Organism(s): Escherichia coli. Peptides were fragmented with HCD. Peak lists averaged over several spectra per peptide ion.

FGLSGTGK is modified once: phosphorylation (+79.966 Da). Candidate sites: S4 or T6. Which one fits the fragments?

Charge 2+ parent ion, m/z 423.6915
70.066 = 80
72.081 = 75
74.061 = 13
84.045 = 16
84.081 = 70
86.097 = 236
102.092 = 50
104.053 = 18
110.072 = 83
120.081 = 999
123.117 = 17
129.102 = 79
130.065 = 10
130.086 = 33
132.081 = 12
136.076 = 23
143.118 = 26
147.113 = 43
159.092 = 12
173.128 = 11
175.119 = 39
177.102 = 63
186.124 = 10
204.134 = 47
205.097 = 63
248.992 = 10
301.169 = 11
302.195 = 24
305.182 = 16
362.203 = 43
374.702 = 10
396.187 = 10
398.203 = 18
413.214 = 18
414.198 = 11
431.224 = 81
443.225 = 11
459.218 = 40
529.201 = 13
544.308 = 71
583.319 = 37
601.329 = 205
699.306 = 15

The modification must be on S4, not on T6, to fit y3 at 305.182 and y4 at 362.203. S4 bears the modification, and the peptide is FGLS[Phospho]GTGK.

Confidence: 99%
Identified fragments:
- 147.113: y1
- 204.134: y2
- 305.182: y3
- 362.203: y4
- 529.201: y5
- 699.306: y7
- 205.097: b2
- 129.102: y1-H2O
- 130.086: y1-NH3
- 186.124: y2-H2O
- 431.224: y5-H3PO4
- 544.308: y6-H3PO4
- 601.329: y7-H3PO4
- 301.169: y7-H3PO4^2
- 177.102: a2
- 374.702: prec-H3PO4^2
- 74.061: immonium T
- 84.081: immonium K-NH3
- 86.097: immonium L/I
- 120.081: immonium F